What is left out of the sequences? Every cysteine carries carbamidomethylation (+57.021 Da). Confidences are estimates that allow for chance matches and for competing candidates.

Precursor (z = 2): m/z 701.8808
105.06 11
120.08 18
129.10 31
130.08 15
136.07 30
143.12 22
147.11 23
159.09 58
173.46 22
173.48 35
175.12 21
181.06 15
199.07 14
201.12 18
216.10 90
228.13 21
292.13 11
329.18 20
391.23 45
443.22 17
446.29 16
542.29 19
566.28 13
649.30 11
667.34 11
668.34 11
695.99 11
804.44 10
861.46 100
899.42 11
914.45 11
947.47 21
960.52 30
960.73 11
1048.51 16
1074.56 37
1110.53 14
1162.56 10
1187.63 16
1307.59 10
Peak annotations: 129.10 y1-H2O, 130.08 y1-NH3, 147.11 y1, 199.07 b2-NH3, 201.12 internal SL, 216.10 b2, 228.13 internal LN, 329.18 b3, 443.22 b4, 446.29 y4, 542.29 b5, 804.44 y8, 861.46 y9, 960.52 y10, 1074.56 y11
Rank 1: SQLNVGTAADVSLK
ID confidence: 99%
Modifications: none
Share of listed intensity explained: 50%
Cleavages seen: 7 of 13
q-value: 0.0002
Measured neutral mass: 1401.747 Da
Order taken from the database: S1-Q2, T7-D10, V11-L13

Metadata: The sample under study is from Labeo rohita. Recorded for this sample: material: intestine tissue; treatment: vehicle (PBS injection); time: 48 hours post infection. Enzymatic digestion was performed using trypsin. Setup: Orbitrap Fusion, HCD.